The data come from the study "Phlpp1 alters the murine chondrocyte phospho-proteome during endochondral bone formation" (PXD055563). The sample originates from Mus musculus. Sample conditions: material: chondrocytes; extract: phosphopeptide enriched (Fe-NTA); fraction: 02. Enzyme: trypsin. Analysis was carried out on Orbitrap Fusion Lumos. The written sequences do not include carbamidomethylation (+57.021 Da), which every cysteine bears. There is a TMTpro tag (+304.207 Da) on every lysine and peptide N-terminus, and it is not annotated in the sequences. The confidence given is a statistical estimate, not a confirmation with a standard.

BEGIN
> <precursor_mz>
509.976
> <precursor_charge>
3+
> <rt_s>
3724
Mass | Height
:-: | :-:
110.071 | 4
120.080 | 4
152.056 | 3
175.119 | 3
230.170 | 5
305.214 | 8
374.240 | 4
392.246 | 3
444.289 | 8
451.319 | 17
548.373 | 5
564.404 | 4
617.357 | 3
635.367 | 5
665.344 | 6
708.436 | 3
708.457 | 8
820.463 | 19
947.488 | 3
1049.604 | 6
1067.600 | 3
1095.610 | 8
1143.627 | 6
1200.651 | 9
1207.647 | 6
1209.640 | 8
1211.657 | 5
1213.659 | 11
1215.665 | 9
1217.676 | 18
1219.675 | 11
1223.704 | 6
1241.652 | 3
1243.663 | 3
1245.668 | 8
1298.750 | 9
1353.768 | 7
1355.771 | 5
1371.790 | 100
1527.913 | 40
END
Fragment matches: 120.08 [immonium F], 305.21 [tag ion], 451.32 [y1], 564.40 [y2], 708.46 [y4], 820.46 [b4], 947.49 [b6-NH3], 1067.60 [y7], 1527.91 [parent]
Peptide call: RPFDSGLK
ID confidence: 99%
Next best: none found
PTMs: only the fixed ones | Calculated monoisotopic mass: 1526.9066 Da | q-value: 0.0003